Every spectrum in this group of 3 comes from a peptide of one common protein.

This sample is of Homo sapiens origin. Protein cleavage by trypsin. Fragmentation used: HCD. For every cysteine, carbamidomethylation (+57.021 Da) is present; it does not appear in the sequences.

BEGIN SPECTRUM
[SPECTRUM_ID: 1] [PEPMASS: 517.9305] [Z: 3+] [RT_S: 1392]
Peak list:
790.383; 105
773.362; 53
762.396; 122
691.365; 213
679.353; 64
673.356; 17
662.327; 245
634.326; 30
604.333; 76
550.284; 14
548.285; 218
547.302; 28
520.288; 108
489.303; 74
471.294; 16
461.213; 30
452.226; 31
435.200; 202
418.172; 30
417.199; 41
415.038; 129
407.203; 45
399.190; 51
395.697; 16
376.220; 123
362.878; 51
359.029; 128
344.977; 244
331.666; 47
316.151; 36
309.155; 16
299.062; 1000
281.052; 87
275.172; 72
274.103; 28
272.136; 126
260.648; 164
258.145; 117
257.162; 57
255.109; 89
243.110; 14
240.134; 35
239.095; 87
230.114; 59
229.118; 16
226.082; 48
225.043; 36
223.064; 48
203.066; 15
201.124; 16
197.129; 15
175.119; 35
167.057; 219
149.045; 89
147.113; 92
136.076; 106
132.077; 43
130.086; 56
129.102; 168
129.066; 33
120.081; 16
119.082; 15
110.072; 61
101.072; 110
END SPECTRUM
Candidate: DRYINQASDLTQK
Match confidence: 0.99
Ions assigned: b5 662.33, b4 548.29, y6 691.37, b3 435.20, y1-H2O 129.10, b2 272.14, y3 376.22, y7 762.40, y2-NH3 258.15, immonium Q 101.07, a4 520.29, immonium Y 136.08, b6 790.38, y1 147.11, b2-NH3 255.11, y5 604.33, y4 489.30, y2 275.17, y2-H2O 257.16, y1-NH3 130.09, b6-NH3 773.36, b5++ 331.67, a3 407.20, int(SDLT) 417.20, int(SDL) 316.15, b3-NH3 418.17, int(ASD) 274.10, int(RYIN) 547.30, y6-H2O 673.36, b6++ 395.70, y4-H2O 471.29

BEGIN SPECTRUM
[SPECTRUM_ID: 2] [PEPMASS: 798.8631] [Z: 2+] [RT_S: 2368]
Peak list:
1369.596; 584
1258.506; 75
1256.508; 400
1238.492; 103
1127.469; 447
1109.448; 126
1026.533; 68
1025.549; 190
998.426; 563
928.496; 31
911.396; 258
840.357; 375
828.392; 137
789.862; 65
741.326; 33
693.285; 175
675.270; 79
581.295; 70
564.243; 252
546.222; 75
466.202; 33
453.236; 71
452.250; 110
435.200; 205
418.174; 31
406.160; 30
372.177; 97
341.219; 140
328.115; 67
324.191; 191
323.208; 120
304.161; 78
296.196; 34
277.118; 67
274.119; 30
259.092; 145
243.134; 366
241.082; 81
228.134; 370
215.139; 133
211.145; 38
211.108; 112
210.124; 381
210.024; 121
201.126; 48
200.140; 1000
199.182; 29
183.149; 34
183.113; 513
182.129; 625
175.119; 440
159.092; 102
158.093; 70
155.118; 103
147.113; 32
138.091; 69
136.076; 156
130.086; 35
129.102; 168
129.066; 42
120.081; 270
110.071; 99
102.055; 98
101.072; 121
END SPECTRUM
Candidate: QVLEESAFEEMER
Match confidence: 0.99
Ions assigned: a2 200.14, y11 1369.60, y8 998.43, y9 1127.47, y1 175.12, y10 1256.51, b2-H2O 210.12, y6 840.36, b2 228.13, int(LE) 243.13, immonium F 120.08, y7 911.40, y4 564.24, y3 435.20, b3-NH3 324.19, y5 693.29, int(EE) 259.09, b3 341.22, int(LE-CO) 215.14, y9-H2O 1109.45, a1 101.07, b3-H2O 323.21, b2-NH3 211.11, b4-H2O 452.25, y10-H2O 1238.49, immonium E 102.06, int(LEE) 372.18, int(EE-H2O) 241.08, y5-H2O 675.27, y2 304.16, b4-NH3 453.24, b5-H2O 581.30, y1-NH3 158.09, int(FE) 277.12, p-H2O++ 789.86, y3-NH3 418.17, int(FEE) 406.16

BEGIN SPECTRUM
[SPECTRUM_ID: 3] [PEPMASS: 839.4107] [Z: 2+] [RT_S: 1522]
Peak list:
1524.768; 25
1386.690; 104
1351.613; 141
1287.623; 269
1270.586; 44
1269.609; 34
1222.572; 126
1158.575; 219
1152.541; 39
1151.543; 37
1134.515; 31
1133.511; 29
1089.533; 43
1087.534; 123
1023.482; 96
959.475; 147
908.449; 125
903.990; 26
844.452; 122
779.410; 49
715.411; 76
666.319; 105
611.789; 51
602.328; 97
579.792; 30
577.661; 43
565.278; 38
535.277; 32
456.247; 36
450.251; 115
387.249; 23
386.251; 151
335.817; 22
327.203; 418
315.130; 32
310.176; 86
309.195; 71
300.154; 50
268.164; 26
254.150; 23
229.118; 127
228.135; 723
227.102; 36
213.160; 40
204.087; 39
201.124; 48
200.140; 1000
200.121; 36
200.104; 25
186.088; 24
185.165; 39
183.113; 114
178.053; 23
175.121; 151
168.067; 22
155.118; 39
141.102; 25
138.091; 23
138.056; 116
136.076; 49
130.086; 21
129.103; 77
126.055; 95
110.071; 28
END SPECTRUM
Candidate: NLVEAQDEITDM(ox)KR
Match confidence: 0.99
Ions assigned: a2 200.14, b2 228.14, b3 327.20, y11-CH4SO 1287.62, y10-CH4SO 1158.58, y3-CH4SO 386.25, y1 175.12, y8-CH4SO 959.48, y11 1351.61, int(VE) 229.12, y10 1222.57, y7 908.45, y9-CH4SO 1087.53, y7-CH4SO 844.45, y3 450.25, y5 666.32, y12-CH4SO 1386.69, y5-CH4SO 602.33, y8 1023.48, b3-NH3 310.18, y6-CH4SO 715.41, b3-H2O 309.20, y10++ 611.79, int(VEA) 300.15, y6 779.41, int(VE-CO) 201.12, int(LV) 213.16, y9 M+1 1152.54, int(LV-CO) 185.17, y4 565.28, y9 1151.54, b4 456.25, int(AQD) 315.13, y9-NH3 1134.52, y10-CH4SO++ 579.79, y9-H2O 1133.51, int(AQ) 200.10

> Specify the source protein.
Cilia- and flagella-associated protein 58 (CFAP58, Q5T655).

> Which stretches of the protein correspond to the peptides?
QVLEESAFEEMER (9-21), DRYINQASDLTQK (443-455), NLVEAQDEITDMKR (504-517).

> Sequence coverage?
Of 872 residues, they cover 40 (5%).